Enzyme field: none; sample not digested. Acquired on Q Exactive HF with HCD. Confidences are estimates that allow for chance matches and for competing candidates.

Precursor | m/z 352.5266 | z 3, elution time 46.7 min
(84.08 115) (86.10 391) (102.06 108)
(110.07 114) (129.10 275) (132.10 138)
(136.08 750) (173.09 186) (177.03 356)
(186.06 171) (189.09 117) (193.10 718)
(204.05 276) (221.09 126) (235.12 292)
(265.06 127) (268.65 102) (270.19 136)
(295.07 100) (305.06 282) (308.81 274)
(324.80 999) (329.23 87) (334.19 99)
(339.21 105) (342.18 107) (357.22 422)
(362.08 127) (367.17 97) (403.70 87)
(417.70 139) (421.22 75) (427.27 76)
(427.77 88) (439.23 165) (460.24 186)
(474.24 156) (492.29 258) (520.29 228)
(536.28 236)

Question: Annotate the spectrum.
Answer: {"342.18": "y3 +HSV", "439.23": "y4 +P", "536.28": "y5 +P", "268.65": "y5²⁺", "270.19": "b2 +RL", "357.22": "b3 +S", "520.29": "b4 +Y", "421.22": "y4-H2O", "339.21": "b3-H2O", "329.23": "a3", "492.29": "a4", "86.10": "imm(L/I)", "110.07": "imm(H)", "136.08": "imm(Y)"}

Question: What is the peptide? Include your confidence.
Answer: RLSYPPHSV (0.99)

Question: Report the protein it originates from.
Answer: Transcription factor 12 (TCF12, Q99081), residues 274 to 282.

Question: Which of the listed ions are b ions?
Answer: b2, b3 and b4.

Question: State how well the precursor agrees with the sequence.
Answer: Compared with the calculated m/z (352.5259), the error amounts to +1.9 ppm.